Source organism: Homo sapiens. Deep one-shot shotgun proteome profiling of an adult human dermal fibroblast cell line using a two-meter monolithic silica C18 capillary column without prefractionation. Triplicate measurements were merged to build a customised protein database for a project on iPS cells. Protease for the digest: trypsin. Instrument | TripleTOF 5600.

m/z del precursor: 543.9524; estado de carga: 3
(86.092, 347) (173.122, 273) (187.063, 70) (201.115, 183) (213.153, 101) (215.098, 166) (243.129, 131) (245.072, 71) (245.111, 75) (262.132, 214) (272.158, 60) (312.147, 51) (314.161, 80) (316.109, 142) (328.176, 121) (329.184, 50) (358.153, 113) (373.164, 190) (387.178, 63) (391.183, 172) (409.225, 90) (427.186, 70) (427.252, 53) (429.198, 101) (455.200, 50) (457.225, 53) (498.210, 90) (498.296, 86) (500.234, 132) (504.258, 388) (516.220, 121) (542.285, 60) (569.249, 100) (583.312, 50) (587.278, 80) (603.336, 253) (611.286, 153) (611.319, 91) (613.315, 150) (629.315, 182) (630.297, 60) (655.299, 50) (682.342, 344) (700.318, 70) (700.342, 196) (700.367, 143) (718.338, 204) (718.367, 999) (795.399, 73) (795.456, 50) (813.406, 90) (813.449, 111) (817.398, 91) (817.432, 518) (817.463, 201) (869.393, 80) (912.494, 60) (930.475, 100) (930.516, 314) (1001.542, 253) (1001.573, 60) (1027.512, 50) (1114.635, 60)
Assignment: SLADELALVDVLEDK (confidence 99%)
Modified residues: none; Molecular formula: C71H120N16O27; Precursor mass error: -9.5 ppm; Species: Homo sapiens; Order taken from the database: S1-A3, D4-E5, E13-K15
Peak labels: y3 (391.183), y4 (504.258), y5 (603.336), y6 (718.367), y7 (817.432), y7(2+) (409.225), y8 (930.516), y9 (1001.542), y10 (1114.635), b3 (272.158), b5 (516.220), b6 (629.315), b7 (700.342), b8 (813.449), b9 (912.494), b10 (1027.512), y2-NH3 (245.111), b5-H2O (498.210), b7-H2O (682.342), internal ELAL (427.252), internal LADE (429.198)